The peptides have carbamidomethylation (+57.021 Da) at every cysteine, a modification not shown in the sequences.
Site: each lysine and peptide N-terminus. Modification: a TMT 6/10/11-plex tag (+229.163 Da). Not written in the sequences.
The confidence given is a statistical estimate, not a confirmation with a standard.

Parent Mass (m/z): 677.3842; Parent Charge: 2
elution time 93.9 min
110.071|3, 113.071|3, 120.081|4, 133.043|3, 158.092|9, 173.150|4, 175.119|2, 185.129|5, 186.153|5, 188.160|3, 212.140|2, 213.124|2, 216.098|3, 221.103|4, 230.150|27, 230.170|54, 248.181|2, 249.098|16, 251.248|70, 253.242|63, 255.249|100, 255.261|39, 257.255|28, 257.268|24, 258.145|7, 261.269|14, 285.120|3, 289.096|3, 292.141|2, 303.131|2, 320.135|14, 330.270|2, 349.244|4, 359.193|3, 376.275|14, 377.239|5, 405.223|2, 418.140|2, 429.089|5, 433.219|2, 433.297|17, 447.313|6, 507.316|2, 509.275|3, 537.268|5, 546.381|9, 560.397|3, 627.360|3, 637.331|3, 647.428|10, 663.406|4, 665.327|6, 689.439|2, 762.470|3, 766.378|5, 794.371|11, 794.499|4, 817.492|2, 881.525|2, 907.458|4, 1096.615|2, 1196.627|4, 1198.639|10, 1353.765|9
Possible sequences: {"FCQELAK": "90%"}
Modified residues: only the fixed ones; Formula: C55[13C]8H102N12[15N]2O16S; Mass error: +0.8 ppm; Explained intensity: 21%; Cleavages seen: 6 of 6; Source protein: Beta-ureidopropionase (A0A3Q2FY25); Residues: 150-156; Measured neutral mass: 1352.754 Da; Residues the ladder does not order: none
What each peak is: whole tag 230.17 | y1 376.28 | b4 794.37 | precursor 1353.77 | b3 665.33 | y2 447.31 | b1 377.24 | a4 766.38 | b2 537.27 | a1 349.24 | imm F 120.08 | b5 907.46 | y3 560.40 | a2 509.28 | imm C(cam) 133.04 | a3 637.33 | y5 817.49 | y4 689.44

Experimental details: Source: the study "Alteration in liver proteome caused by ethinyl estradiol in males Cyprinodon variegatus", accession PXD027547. The analysed material came from Cyprinodon variegatus. Conditions of this sample: run type: fraction series; material: liver; sex: male; TMT mix: 5 ethinyl estradiol 100 ng/L pools and 5 solvent control (DMSO) pools; time: 7 days exposure. Proteolysis: trypsin. Spectra were acquired on LTQ Orbitrap Elite.